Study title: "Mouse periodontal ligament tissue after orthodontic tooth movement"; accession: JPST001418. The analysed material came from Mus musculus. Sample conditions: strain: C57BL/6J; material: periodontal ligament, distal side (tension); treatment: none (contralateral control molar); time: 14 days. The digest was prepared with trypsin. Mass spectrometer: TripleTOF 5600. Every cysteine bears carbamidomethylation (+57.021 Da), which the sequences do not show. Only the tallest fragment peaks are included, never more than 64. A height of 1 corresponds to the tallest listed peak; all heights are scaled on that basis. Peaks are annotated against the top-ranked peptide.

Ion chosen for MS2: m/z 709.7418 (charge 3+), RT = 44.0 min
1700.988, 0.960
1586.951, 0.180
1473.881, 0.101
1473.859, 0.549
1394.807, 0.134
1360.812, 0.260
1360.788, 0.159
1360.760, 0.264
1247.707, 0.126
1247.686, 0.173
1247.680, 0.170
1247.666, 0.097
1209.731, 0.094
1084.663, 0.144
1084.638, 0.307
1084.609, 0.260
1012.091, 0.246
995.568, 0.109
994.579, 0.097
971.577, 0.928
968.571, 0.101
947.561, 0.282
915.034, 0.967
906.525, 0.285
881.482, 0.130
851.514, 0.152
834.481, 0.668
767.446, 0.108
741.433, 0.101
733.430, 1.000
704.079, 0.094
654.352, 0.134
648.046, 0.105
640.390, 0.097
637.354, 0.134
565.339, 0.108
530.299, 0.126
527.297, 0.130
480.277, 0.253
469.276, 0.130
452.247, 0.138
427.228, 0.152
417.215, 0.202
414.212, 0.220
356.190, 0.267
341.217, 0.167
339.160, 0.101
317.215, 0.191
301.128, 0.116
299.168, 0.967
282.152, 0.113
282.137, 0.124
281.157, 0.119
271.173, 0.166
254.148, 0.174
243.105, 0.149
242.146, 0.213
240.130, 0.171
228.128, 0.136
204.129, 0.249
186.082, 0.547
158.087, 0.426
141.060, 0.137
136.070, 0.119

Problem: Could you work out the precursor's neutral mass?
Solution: 2126.204 Da, where the mass equals 3 times (m/z − 1.00728).

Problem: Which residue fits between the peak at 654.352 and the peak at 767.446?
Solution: The peaks are 113.094 apart, matching leucine or isoleucine (L/I) with residue mass 113.084.

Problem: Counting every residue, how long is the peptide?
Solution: It contains 19 residues.

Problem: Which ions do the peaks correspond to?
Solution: a3 = 271.173 | b3-H2O = 281.157 | b3 = 299.168 | internal-YH = 301.128 | y3 = 317.215 | internal-LYH = 414.212 | internal-PGVY = 417.215 | b4 = 427.228 | internal-LQNI = 469.276 | y4 = 480.277 | internal-ILYH = 527.297 | internal-PGVYI = 530.299 | y17+++ = 648.046 | b6 = 654.352 | y7 = 733.430 | b7 = 767.446 | y8 = 834.481 | y16-NH3++ = 906.525 | y16++ = 915.034 | y9 = 947.561 | y17++ = 971.577 | y10 = 1084.609 | y11 = 1247.680 | y12 = 1360.760 | b12 = 1394.807 | y13 = 1473.859 | y14 = 1586.951 | y15 = 1700.988

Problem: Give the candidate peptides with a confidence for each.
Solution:
1. NALQNIILYHLTPGVYIGK (prob. 0.99)